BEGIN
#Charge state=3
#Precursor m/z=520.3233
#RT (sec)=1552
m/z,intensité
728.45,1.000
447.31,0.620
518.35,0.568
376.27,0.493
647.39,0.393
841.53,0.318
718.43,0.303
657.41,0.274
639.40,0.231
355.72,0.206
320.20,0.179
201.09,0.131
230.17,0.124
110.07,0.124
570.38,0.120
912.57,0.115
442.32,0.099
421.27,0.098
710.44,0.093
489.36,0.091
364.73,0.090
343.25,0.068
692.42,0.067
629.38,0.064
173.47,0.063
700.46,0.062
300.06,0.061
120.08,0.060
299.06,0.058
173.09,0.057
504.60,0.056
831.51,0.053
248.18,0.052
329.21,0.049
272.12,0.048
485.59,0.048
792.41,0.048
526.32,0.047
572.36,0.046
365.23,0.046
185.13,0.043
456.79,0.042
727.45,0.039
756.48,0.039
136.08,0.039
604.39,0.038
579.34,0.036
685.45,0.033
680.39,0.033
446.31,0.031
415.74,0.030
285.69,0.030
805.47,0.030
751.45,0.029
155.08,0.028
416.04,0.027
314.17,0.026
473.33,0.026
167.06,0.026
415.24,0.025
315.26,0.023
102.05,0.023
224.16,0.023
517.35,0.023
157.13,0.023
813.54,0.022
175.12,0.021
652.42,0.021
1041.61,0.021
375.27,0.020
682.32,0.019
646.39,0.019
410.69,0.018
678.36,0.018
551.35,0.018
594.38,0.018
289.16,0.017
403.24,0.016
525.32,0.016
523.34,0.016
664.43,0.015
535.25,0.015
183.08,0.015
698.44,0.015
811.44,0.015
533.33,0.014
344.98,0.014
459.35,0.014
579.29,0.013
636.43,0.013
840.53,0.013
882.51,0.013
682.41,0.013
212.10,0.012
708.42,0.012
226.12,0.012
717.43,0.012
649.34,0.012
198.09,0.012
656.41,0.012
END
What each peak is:
102.05 → E immonium
157.13 → internal AL-CO
173.09 → internal AE-CO
183.08 → internal AE-H2O
185.13 → internal AL
201.09 → internal AE
224.16 → y2++
230.17 → whole tag
272.12 → internal AEA
314.17 → internal LAE
315.26 → a1
343.25 → b1
376.27 → y1
442.32 → b2
447.31 → y2
518.35 → y3
570.38 → b3
629.38 → y4-H2O
639.40 → b4-H2O
647.39 → y4
657.41 → b4
710.44 → b5-H2O
718.43 → y5
728.45 → b5
813.54 → a6
831.51 → y6
841.53 → b6
912.57 → b7
1041.61 → b8
Suggested sequence: (+229.16)-IVQSALAEAAK(+229.16)
ID confidence: very high, 99%
Mods: a TMT 6/10/11-plex tag on the N-terminus and a TMT 6/10/11-plex tag on K11
Calculated monoisotopic mass: 1557.9496 Da
Precursor error: -1.0 ppm
Share of listed intensity explained: 67%
Cleavages seen: 10 of 10
Measured neutral mass: 1557.948 Da
Probable second peptide in the scan: (+229.16)-APQPGMFDLK(+229.16), 3+, precursor 521.30. Ions: y2 489.36, b3 526.32, y3 604.39, b5 680.39, y4 751.45, b6 811.44

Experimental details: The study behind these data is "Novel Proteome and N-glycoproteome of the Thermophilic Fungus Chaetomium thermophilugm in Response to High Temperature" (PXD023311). The material is from Thermochaetoides thermophila. The sample: strain: CGMCC 3.17990; material: mycelium; medium: CCM medium; time: 3 days growth; temperature: 30, 50 and 55 °C mixed in one TMT set; fraction: 12. The enzyme used for digestion was trypsin. The fragmentation method was HCD, and the measurements were made on Q Exactive Plus.